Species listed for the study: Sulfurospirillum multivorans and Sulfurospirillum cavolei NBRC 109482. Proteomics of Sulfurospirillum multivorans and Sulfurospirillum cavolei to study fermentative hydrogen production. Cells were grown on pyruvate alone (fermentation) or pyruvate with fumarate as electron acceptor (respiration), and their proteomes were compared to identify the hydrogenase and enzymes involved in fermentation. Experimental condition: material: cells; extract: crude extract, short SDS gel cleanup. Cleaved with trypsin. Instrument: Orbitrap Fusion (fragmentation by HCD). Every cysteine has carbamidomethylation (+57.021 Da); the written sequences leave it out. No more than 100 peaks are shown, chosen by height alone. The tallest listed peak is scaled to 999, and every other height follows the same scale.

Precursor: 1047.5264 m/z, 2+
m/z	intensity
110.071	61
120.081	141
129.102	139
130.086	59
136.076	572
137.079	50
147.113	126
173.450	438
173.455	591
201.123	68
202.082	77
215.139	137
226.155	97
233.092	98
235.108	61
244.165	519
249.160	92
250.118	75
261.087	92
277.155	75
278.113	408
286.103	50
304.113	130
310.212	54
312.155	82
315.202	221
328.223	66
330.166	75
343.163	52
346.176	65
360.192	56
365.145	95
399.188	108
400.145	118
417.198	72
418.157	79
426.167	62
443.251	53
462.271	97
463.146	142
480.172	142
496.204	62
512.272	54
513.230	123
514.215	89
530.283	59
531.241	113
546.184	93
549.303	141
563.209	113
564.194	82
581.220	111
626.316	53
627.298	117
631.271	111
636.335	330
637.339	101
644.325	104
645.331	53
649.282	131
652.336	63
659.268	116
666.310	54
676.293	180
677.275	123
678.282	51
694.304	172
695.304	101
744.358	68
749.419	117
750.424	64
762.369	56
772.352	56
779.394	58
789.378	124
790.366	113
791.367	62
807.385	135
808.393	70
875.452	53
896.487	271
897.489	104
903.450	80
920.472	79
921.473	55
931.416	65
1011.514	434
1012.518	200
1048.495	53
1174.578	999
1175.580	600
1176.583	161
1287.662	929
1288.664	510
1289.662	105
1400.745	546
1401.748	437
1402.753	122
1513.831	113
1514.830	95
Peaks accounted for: 147.113 [y1 +K], 244.165 [y2 +P], 315.202 [y3 +A], 462.271 [y4 +F], 549.303 [y5 +S], 636.335 [y6 +S], 749.419 [y7 +I], 896.487 [y8 +F], 1011.514 [y9 +D], 1174.578 [y10 +Y], 1287.662 [y11 +L], 1400.745 [y12 +L], 1513.831 [y13 +L], 278.113 [b2 +YN], 365.145 [b3 +S], 480.172 [b4 +D], 581.220 [b5 +T], 694.304 [b6 +L], 807.385 [b7 +L], 920.472 [b8 +L], 129.102 [y1-H2O], 130.086 [y1-NH3], 226.155 [y2-H2O], 261.087 [b2-NH3], 463.146 [b4-NH3], 563.209 [b5-H2O], 564.194 [b5-NH3], 676.293 [b6-H2O], 677.275 [b6-NH3], 789.378 [b7-H2O], 790.366 [b7-NH3], 903.450 [b8-NH3], 250.118 [a2], 666.310 [a6], 779.394 [a7], 201.123 [int IS], 202.082 [int NS], 215.139 [int TL], 235.108 [int SF], 249.160 [int LY-CO], 277.155 [int LY], 286.103 [int SDT-H2O], 304.113 [int SDT], 310.212 [int TLL-H2O], 312.155 [int DTL-H2O], 328.223 [int TLL], 330.166 [int DTL], 417.198 [int SDTL], 418.157 [int NSDT], 426.167 [int YDF], 443.251 [int DTLL], 120.081 [immonium F], 136.076 [immonium Y], 137.079 [immonium Y 13C], 637.339 [y6 13C], 678.282 [b6-NH3 13C], 695.304 [b6 13C], 750.424 [y7 13C], 791.367 [b7-NH3 13C], 808.393 [b7 13C], 897.489 [y8 13C], 921.473 [b8 13C], 1012.518 [y9 13C], 1175.580 [y10 13C], 1176.583 [y10 13C2], 1288.664 [y11 13C], 1289.662 [y11 13C2], 1401.748 [y12 13C], 1402.753 [y12 13C2], 1514.830 [y13 13C]
Interpretation: YNSDTLLLYDFISSFAPK
ID confidence: 99%
Mods: none; Explained intensity: 79%; Bond coverage: 16 of 17; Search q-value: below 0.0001; Neutral mass: 2093.038 Da; Order not shown by the fragments: Y1-N2